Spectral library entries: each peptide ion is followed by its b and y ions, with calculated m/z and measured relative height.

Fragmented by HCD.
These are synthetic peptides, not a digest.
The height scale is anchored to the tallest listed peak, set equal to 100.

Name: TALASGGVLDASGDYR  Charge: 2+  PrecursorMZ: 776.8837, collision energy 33
173.092 80% <b2>
175.119 10% <y1>
286.176 75% <b3>
338.182 100% <y2>
357.213 15% <b4>
444.245 3% <b5>
453.209 3% <y3>
510.231 8% <y4>
558.288 5% <b7>
597.263 16% <y5>
634.299 1% <y13++>
657.357 5% <b8>
668.300 57% <y6>
770.441 1% <b9>
783.327 45% <y7>
896.411 73% <y8>
995.479 16% <y9>
1052.501 31% <y10>
1109.522 65% <y11>
1196.554 98% <y12>
1267.591 52% <y13>
1380.675 9% <y14>

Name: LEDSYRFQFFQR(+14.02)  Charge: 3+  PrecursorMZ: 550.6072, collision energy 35
189.135 19% <y1>
243.134 11% <b2>
317.193 3% <y2>
464.262 7% <y3>
521.783 4% <y7++>
603.314 7% <y8++>
611.330 10% <y4>
646.830 64% <y9++>
704.344 100% <y10++>
739.389 7% <y5>
768.865 64% <y11++>
886.457 15% <y6>

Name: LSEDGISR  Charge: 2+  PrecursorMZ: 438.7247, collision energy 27
175.119 5% <y1>
201.123 36% <b2>
262.151 17% <y2>
274.145 1% <y5++>
330.166 2% <b3>
338.667 2% <y6++>
375.235 4% <y3>
382.183 5% <y7++>
432.257 30% <y4>
547.283 73% <y5>
676.326 93% <y6>
763.358 100% <y7>

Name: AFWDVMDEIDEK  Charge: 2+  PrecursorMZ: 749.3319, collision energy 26
147.113 9% <y1>
219.113 34% <b2>
276.155 14% <y2>
391.182 18% <y3>
405.192 10% <b3>
504.266 7% <y4>
520.219 30% <b4>
619.287 19% <b5>
633.309 7% <y5>
640.279 42% <y10++>
713.813 7% <y11++>
748.336 33% <y6>
879.376 100% <y7>
978.445 45% <y8>
994.398 4% <b8>
1093.472 85% <y9>
1279.551 69% <y10>

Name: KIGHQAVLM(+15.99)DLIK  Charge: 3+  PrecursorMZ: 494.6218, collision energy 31
147.113 85% <y1>
218.637 10% <b4++>
242.186 5% <b2>
260.197 25% <y2>
282.666 40% <b5++>
318.185 50% <b6++>
367.719 40% <b7++>
373.281 15% <y3>
374.717 5% <y6++>
424.252 90% <y7++>
436.267 35% <b4>
488.308 5% <y4>
497.779 5% <b9++>
555.292 40% <b10++>
564.325 10% <b5>
592.329 15% <y10++>
620.840 20% <y11++>
635.343 50% <y5>
677.382 50% <y12++>
734.431 100% <b7>
748.427 65% <y6>
847.515 65% <b8>
918.533 20% <y8>
1046.591 10% <y9>

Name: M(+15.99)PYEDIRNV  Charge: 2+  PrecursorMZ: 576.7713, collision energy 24
118.086 4% <y1>
232.129 7% <y2>
245.095 51% <b2>
388.230 31% <y3>
408.159 31% <b3>
454.727 16% <y7++>
461.210 7% <b7++>
501.314 99% <y4>
503.254 53% <y8++>
518.232 27% <b8++>
537.201 14% <b4>
616.341 89% <y5>
652.228 49% <b5>
745.384 89% <y6>
765.312 7% <b6>
908.447 100% <y7>
921.413 4% <b7>
1005.500 38% <y8>

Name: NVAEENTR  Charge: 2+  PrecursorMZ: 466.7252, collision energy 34
175.119 15% <y1>
214.119 16% <b2>
276.167 3% <y2>
390.210 8% <y3>
519.252 14% <y4>
648.295 19% <y5>
719.332 100% <y6>

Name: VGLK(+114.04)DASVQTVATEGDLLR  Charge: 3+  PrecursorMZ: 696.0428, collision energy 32
157.097 3% <b2>
175.119 22% <y1>
270.181 4% <b3>
401.287 19% <y3>
506.775 7% <b9++>
512.319 5% <b4>
557.299 14% <b10++>
573.336 35% <y5>
627.346 5% <b5>
642.351 4% <b12++>
698.383 10% <b6>
702.378 27% <y6>
785.415 24% <b7>
803.426 68% <y7>
874.463 100% <y8>
884.484 22% <b8>
973.531 26% <y9>
1012.542 5% <b9>
1074.579 20% <y10>
1113.590 5% <b10>
1202.638 5% <y11>

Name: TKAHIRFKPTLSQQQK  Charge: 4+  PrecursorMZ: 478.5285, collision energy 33
147.113 33% <y1>
230.150 23% <b2>
266.148 3% <y4++>
275.171 12% <y2>
301.187 8% <b3>
309.664 5% <y5++>
328.203 3% <b8+++>
354.219 3% <b6++>
360.554 2% <b9+++>
366.206 3% <y6++>
394.237 5% <b10+++>
403.230 14% <y3>
427.753 2% <b7++>
431.931 5% <b11+++>
438.246 5% <b4>
454.261 3% <y11+++>
460.942 6% <b12+++>
465.256 23% <y8++>
491.801 19% <b8++>
491.956 6% <y12+++>
503.628 12% <b13+++>
529.304 2% <y9++>
531.289 16% <y4>
537.642 17% <y13+++>
540.327 8% <b9++>
546.314 6% <b14+++>
551.330 2% <b5>
561.321 100% <y14+++>
590.851 9% <b10++>
602.838 2% <y10++>
604.020 27% <y15+++>
618.321 86% <y5>
647.393 8% <b11++>
680.888 3% <y11++>
690.909 7% <b12++>
731.405 23% <y6>
737.430 11% <y12++>
754.938 7% <b13++>
805.960 4% <y13++>
818.968 2% <b14++>
832.452 9% <y7>
841.478 3% <y14++>
929.505 9% <y8>
982.594 3% <b8>

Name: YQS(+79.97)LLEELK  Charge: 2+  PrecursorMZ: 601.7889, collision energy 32
147.113 100% <y1>
260.197 92% <y2>
292.129 82% <b2>
389.239 48% <y3>
459.128 13% <b3>
518.282 96% <y4>
520.257 20% <y8++>
631.366 93% <y5>
744.450 70% <y6>
911.449 81% <y7>

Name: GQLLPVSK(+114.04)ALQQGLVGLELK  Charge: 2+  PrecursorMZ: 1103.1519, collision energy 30
147.113 3% <y1>
186.087 44% <b2>
260.197 9% <y2>
299.171 100% <b3>
389.239 9% <y3>
412.255 18% <b4>
502.324 4% <y4>
509.308 2% <b5>
559.345 31% <y5>
608.377 6% <b6>
658.413 14% <y6>
695.409 2% <b7>
755.951 3% <y13++>
771.497 3% <y7>
799.467 6% <y14++>
828.519 15% <y8>
849.001 2% <y15++>
897.528 88% <y16++>
937.547 5% <b8>
954.070 16% <y17++>
956.578 12% <y9>
1008.584 5% <b9>
1010.612 2% <y18++>
1084.636 15% <y10>
1121.668 4% <b10>
1197.720 16% <y11>
1249.726 2% <b11>
1268.757 21% <y12>
1510.895 5% <y13>
1597.927 14% <y14>
1696.996 3% <y15>
1794.048 35% <y16>

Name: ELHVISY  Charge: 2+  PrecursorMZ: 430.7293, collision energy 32
182.081 90% <y1>
269.113 36% <y2>
380.193 100% <b3>
479.261 47% <b4>
592.345 11% <b5>
679.377 5% <b6>

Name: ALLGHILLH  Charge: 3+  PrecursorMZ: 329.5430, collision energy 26
156.077 91% <y1>
185.128 18% <b2>
269.161 15% <y2>
316.698 86% <y5++>
345.208 83% <y6++>
382.245 18% <y3>
401.750 100% <y7++>
458.292 10% <y8++>
495.329 32% <y4>
632.388 8% <y5>
689.409 23% <y6>

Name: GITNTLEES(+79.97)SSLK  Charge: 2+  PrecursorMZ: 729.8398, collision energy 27
147.113 27% <y1>
171.113 51% <b2>
260.197 14% <y2>
272.160 30% <b3>
347.229 8% <y3>
386.203 8% <b4>
487.251 28% <b5>
600.335 11% <b6>
601.259 34% <y5>
644.787 25% <y11++>
859.344 84% <y7>
972.429 100% <y8>
1073.476 77% <y9>
1187.519 54% <y10>
1288.567 46% <y11>